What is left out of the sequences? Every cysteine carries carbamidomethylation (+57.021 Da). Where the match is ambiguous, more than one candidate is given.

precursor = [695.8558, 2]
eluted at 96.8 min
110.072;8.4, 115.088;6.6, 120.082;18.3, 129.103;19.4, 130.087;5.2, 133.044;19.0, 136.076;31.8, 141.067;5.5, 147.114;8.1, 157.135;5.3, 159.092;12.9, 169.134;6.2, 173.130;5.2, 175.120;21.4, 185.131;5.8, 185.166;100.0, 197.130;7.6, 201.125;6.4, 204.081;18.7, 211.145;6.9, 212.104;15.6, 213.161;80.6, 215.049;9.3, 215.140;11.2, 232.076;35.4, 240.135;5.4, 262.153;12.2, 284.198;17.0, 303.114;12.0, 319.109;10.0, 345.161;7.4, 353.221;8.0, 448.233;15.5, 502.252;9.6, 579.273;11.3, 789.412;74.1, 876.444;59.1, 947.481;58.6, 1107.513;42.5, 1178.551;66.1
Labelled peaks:
175.12: y(1)
262.15: y(2)
448.23: y(3)
579.27: y(4)
789.41: y(6)
876.44: y(7)
947.48: y(8)
1107.51: y(9)
1178.55: y(10)
213.16: b(2)
284.20: b(3)
185.17: a(2)
157.14: internal LA-CO
185.13: internal LA
204.08: internal AC-CO
211.15: internal PL
232.08: internal AC
303.11: internal ACA
319.11: internal CAS
345.16: internal LAC
133.04: imm C(cam)
159.09: imm W
Matches:
1) VLACASPLMWSR 99%
Mods: only the fixed ones
Chemical formula: C61H99N17O16S2
Calculated monoisotopic mass: 1389.6897 Da
Protein match: Calcium channel YVC1 (YVC1, Q5A2J7)
Measured neutral mass: 1389.697 Da

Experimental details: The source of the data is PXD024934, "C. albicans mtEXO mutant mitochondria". The material is from Candida albicans. Conditions of this sample: material: isolated mitochondria; extract: FASP trypsin digest. The sample was digested using trypsin. Fragment spectra were generated by HCD and measured on LTQ Orbitrap Elite.